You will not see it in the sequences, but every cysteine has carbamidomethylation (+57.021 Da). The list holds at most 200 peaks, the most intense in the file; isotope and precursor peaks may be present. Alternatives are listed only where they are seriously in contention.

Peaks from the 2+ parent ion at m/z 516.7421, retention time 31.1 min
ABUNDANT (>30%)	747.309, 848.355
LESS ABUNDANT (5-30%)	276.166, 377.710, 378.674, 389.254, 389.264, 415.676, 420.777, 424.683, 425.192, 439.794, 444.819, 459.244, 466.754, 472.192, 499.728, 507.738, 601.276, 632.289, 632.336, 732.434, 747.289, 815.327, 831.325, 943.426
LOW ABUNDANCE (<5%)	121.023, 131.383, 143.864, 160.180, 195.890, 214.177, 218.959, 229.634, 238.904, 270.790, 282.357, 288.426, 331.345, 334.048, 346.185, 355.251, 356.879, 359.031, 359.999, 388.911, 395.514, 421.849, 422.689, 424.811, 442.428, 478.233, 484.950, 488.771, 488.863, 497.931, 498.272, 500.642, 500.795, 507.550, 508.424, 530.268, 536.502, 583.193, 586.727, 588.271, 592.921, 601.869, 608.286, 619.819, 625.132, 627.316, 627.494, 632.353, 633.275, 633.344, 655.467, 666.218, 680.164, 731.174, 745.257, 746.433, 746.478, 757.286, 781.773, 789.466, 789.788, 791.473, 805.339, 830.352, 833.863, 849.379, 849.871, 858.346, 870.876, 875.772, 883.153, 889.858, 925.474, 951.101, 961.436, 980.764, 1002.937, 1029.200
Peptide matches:
1) ALTDY[Phospho]ITR (99%)
Modified residues: phosphorylation on Y5
Share of listed intensity explained: 47%
Backbone bonds with an ion: 6 of 7
Observed mass: 1031.470 Da
Annotation: 276.166 (y2) | 389.254 (y3) | 415.676 (y6-H2O++) | 424.683 (y6++) | 507.738 (parent-H2O++) | 632.289 (y4) | 747.309 (y5) | 830.352 (y6-H2O) | 831.325 (y6-NH3) | 848.355 (y6) | 943.426 (y7-H2O) | 961.436 (y7)

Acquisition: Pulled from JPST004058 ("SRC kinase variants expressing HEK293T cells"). organism=Homo sapiens. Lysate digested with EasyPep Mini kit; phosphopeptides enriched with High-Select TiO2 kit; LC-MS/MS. Experimental condition: strain: HEK293T; material: cell lysate; extract: TiO2 phosphopeptide enrichment. Digestion: trypsin.